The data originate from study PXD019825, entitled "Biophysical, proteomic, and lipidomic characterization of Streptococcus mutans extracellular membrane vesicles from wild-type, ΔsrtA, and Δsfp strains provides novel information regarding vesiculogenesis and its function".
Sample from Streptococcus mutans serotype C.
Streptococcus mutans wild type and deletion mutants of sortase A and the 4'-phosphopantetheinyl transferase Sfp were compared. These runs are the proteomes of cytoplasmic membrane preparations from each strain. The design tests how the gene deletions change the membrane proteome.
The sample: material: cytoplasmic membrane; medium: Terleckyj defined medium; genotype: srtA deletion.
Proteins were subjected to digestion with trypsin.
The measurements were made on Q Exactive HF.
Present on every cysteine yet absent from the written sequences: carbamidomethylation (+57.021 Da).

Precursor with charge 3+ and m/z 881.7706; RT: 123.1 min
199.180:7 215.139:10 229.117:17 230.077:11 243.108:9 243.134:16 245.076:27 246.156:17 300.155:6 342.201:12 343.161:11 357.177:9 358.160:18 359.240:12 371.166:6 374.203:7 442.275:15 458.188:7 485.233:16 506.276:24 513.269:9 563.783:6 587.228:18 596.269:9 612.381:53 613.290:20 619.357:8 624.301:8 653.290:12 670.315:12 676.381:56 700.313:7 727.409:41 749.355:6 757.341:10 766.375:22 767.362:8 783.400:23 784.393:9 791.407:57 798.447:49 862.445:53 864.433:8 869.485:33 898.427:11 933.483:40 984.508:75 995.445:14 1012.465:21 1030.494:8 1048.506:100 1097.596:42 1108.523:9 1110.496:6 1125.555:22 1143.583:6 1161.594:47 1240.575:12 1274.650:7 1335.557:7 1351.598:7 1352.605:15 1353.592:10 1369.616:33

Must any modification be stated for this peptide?
Yes, it has oxidation on M21.

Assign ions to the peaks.
1048.51 (y10), 984.51 (y10-CH4SO), 791.41 (y7), 676.38 (y6), 612.38 (y6-CH4SO), 862.45 (y8), 798.45 (y8-CH4SO), 1161.59 (y11), 1097.60 (y11-CH4SO), 727.41 (y7-CH4SO), 933.48 (y9), 869.49 (y9-CH4SO), 1369.62 (b12), 245.08 (internal DE), 506.28 (y4), 783.40 (b7), 766.38 (b7-NH3), 1125.56 (b10), 1012.47 (b9), 613.29 (b5), 358.16 (internal IDE), 246.16 (y2), 229.12 (internal ID), 485.23 (b4), 243.13 (b2), 1352.61 (b12-NH3), 442.28 (y4-CH4SO), 995.45 (b9-NH3), 670.32 (b6), 342.20 (internal IID), 359.24 (y3), 653.29 (b6-NH3), 1240.58 (b11), 230.08 (internal DN), 898.43 (b8), 343.16 (internal IDN), 215.14 (a2), 357.18 (b3), 596.27 (b5-NH3), 243.11 (internal NQ), 1108.52 (b10-NH3), 864.43 (y16-H2O 2+), 1030.49 (y10-H2O), 619.36 (y5), 458.19 (internal DNID), 1351.60 (b12-H2O), 300.16 (internal IDA), 371.17 (internal NQQ), 1143.58 (y11-H2O)

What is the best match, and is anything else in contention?
- IENQQGIDNIDEIIDAADGIM(ox)IAR (prob. 0.99)

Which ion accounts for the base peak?
m/z 1048.506 is due to y10, that is, the last 10 residues (DAADGIMIAR), charge 1+.